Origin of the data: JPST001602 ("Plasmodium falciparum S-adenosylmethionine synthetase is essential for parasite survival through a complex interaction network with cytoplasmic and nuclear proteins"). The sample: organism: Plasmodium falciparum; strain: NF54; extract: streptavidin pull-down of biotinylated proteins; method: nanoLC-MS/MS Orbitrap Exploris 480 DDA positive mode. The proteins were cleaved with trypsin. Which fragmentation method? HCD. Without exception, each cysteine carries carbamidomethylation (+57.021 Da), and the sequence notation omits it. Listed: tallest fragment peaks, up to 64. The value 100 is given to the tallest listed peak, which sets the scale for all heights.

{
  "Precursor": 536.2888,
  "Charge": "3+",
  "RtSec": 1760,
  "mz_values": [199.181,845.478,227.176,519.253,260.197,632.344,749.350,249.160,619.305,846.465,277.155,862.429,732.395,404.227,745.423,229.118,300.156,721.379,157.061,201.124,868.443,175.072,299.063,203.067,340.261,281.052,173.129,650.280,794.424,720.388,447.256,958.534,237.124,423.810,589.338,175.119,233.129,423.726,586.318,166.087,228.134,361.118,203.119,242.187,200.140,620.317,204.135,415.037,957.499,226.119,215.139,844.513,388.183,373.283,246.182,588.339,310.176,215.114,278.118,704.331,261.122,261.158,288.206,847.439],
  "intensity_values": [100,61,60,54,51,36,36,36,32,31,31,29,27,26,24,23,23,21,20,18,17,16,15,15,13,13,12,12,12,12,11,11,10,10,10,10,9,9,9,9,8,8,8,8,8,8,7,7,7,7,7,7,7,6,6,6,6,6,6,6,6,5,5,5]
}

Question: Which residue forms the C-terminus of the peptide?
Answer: Arginine, i.e. R.

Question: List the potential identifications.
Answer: KENYDVILIDTAGR
ID confidence: near certain, 99%

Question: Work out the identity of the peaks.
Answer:
* 175.119 = y1
* 404.227 = y4
* 519.253 = y5
* 632.344 = y6
* 745.423 = y7
* 650.280 = b5
* 749.350 = b6
* 862.429 = b7
* 215.114 = y2-NH3
* 957.499 = b8-H2O
* 340.261 = int(ILI)

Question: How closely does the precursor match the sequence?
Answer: Taking 536.2860 as the calculated m/z, the error equals +5.2 ppm.